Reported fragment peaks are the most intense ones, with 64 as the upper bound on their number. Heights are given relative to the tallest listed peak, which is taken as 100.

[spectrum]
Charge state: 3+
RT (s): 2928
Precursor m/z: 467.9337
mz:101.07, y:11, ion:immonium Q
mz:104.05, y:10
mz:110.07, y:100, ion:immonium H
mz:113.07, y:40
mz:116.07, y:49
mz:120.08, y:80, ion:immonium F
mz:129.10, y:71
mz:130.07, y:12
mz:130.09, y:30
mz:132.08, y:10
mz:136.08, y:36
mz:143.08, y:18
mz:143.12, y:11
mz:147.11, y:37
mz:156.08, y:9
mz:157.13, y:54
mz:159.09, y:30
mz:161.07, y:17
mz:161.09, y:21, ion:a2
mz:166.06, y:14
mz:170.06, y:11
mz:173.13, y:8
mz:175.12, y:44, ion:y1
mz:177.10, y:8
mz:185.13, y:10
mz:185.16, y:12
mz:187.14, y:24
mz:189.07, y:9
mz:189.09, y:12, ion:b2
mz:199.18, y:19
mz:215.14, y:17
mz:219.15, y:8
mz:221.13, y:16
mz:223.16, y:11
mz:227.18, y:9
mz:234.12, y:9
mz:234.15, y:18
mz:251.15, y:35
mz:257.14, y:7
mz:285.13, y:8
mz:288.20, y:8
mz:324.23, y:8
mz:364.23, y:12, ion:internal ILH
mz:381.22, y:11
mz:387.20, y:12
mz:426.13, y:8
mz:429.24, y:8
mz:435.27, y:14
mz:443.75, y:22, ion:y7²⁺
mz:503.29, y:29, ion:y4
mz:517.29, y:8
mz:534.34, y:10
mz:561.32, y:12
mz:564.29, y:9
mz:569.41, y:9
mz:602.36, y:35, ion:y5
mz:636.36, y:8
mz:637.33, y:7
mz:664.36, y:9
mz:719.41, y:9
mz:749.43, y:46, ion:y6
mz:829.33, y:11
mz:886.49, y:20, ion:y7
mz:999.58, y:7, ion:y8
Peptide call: STTILHFVSLQR
Estimated confidence: 0.99
Runners-up: nothing close
Modified residues: none | Calculated monoisotopic mass: 1400.7776 Da | Explained intensity: 34% | Bond coverage: 7 of 11 | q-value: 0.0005 | Source protein: Protein ELYS homolog (Elys, Q9VWE6) | Protein positions: 450-461 | Residues the ladder does not order: S1-T2, T3-I4, S9-Q11

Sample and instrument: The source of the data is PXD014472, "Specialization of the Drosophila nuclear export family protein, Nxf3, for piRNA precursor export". Species: Drosophila melanogaster. Experimental condition: strain: w1118; material: ovary; genotype: wild type (control); time: 3-5 days old; treatment: Nxf3 immunoprecipitation; extract: anti-Nxf3 immunoprecipitate, on-bead trypsin digest. enzyme=trypsin. Tandem mass spectra were obtained on Q Exactive HF by means of HCD fragmentation.